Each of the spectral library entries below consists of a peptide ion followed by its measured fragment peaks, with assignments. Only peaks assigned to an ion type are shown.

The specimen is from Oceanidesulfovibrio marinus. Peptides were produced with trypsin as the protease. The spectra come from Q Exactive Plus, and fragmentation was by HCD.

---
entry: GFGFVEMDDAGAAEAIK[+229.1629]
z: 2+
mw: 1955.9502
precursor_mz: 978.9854
mzs: [120.081, 177.102, 205.097, 229.118, 230.170, 262.118, 304.165, 376.275, 381.192, 409.187, 433.208, 480.260, 489.359, 508.255, 560.397, 609.304, 637.298, 689.439, 760.476, 831.513, 888.535, 959.572, 1074.599, 1189.626, 1320.666, 1431.698, 1449.709, 1548.779]
intensities: [38, 22, 29, 24, 19, 45, 11, 100, 44, 28, 7, 24, 40, 11, 53, 7, 7, 41, 58, 23, 71, 36, 28, 42, 31, 8, 34, 8]
assignment: ["immonium F", "a2+", "b2+", "VE internal", "cleaved tag", "b3+", "GFV internal", "y1+", "a4+", "b4+", "GFVE internal", "a5+", "y2+", "b5+", "y3+", "a6+", "b6+", "y4+", "y5+", "y6+", "y7+", "y8+", "y9+", "y10+", "y11+", "y12-H2O+", "y12+", "y13+"]
Match probability: 0.99

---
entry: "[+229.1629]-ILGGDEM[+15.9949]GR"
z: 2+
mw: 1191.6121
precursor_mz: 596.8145
mzs: [158.092, 175.119, 230.170, 315.177, 315.258, 343.253, 444.220, 456.337, 508.218, 564.813, 587.806, 685.408, 786.372, 814.451]
intensities: [4, 10, 16, 3, 6, 8, 6, 3, 3, 100, 3, 8, 4, 3]
assignment: ["y1-NH3+", "y1+", "cleaved tag", "y3-CH4SO+", "a1+", "b1+", "y4-CH4SO+", "b2+", "y4+", "parent-CH4SO++", "parent-H2O++", "b5+", "y8-CH4SO+", "b6+"]
Match probability: 0.99

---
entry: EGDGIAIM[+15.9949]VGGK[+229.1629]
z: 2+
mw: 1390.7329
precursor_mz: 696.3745
mzs: [230.170, 332.163, 341.108, 359.119, 376.276, 433.297, 454.193, 490.318, 525.230, 543.241, 589.387, 672.424, 736.422, 785.508, 849.505, 856.546, 920.544]
intensities: [56, 13, 18, 12, 31, 23, 26, 100, 25, 14, 57, 52, 47, 27, 19, 33, 34]
assignment: ["cleaved tag", "AIM[+15.9949] internal", "b4-H2O+", "b4+", "y1+", "y2+", "b5-H2O+", "y3+", "b6-H2O+", "b6+", "y4+", "y5-CH4SO+", "y5+", "y6-CH4SO+", "y6+", "y7-CH4SO+", "y7+"]
Match probability: 0.99

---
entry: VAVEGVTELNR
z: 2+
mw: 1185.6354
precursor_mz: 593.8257
mzs: [143.118, 171.113, 175.119, 201.123, 229.118, 270.181, 286.139, 289.161, 300.155, 357.176, 402.245, 531.289, 632.335, 731.403, 788.425, 899.455, 917.468, 1016.537, 1087.575]
intensities: [51, 100, 26, 24, 27, 22, 15, 9, 7, 7, 16, 14, 51, 14, 79, 11, 62, 21, 8]
assignment: ["a2+", "b2+", "y1+", "VT internal", "VE internal", "b3+", "VEG internal", "y2+", "AVE internal", "ELN internal", "y3+", "y4+", "y5+", "y6+", "y7+", "y8-H2O+", "y8+", "y9+", "y10+"]
Match probability: 0.99